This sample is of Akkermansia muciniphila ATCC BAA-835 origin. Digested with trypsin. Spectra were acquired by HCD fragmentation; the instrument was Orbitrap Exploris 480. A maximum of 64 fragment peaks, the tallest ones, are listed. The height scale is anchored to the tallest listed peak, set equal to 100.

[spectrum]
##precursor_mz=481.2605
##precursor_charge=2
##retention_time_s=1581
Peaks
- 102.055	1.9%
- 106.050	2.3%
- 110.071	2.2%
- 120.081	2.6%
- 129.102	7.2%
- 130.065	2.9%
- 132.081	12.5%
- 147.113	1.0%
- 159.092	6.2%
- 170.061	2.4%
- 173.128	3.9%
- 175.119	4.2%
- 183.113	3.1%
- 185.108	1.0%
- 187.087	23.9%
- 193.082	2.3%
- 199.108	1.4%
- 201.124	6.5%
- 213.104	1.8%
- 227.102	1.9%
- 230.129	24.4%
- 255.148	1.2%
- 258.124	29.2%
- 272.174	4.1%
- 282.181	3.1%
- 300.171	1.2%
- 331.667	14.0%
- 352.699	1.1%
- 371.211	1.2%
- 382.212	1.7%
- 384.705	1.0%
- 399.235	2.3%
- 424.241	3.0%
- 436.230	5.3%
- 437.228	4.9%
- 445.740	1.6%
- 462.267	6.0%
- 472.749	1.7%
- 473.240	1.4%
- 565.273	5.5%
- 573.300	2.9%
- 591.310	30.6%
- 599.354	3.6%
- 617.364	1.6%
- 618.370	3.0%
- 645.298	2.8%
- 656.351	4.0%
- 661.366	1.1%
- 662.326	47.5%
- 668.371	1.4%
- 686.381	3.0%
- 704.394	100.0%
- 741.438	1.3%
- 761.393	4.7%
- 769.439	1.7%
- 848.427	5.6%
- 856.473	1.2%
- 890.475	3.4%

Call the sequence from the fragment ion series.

Precursor m/z = 481.2605, charge = 2+, neutral mass = 960.506 Da.

y series (read from the C-terminus; start 19.018, water plus a proton):
y1 106.050: +87.032 = S
y2 193.082: +87.032 = S
y4 462.267: +269.185 = tentatively L/I + R, order unknown
y5 591.310: +129.043 = E
y6 704.394: +113.084 = L/I
y7 890.475: +186.081 = W
Remainder from the last y ion to MH+: 71.04 = A

b series, N-terminal residue first, counted from a proton (1.007):
b2 258.124: +257.117 = tentatively A + W, or E + Q, order unknown
b3 371.211: +113.087 = L/I
b5 656.351: +285.140 = tentatively E + R, or V + W, order unknown
b6 769.439: +113.088 = L/I
b7 856.473: +87.034 = S
What is left from the last b ion to MH+ less water: 87.03 = S

b 656.351 plus y 462.267 differs from the neutral mass plus two protons by 156.10 = R

Peptide: AWIERLSS | calculated mass: 960.503 Da. The masses do not tell L from I, so that choice is not read from the ladders.

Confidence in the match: 99%
Interpreted peaks: 102.055 imm. E | 106.050 y1 | 159.092 imm. W | 173.128 LS-CO internal | 183.113 LS-H2O internal | 193.082 y2 | 201.124 LS internal | 230.129 a2 | 258.124 b2 | 272.174 WI-CO internal | 300.171 WI internal | 352.699 y6++ | 371.211 b3 | 399.235 IER internal | 437.228 y7-NH3++ | 445.740 y7++ | 462.267 y4 | 472.749 p-NH3++ | 573.300 y5-H2O | 591.310 y5 | 656.351 b5 | 686.381 y6-H2O | 704.394 y6 | 741.438 a6 | 769.439 b6 | 856.473 b7 | 890.475 y7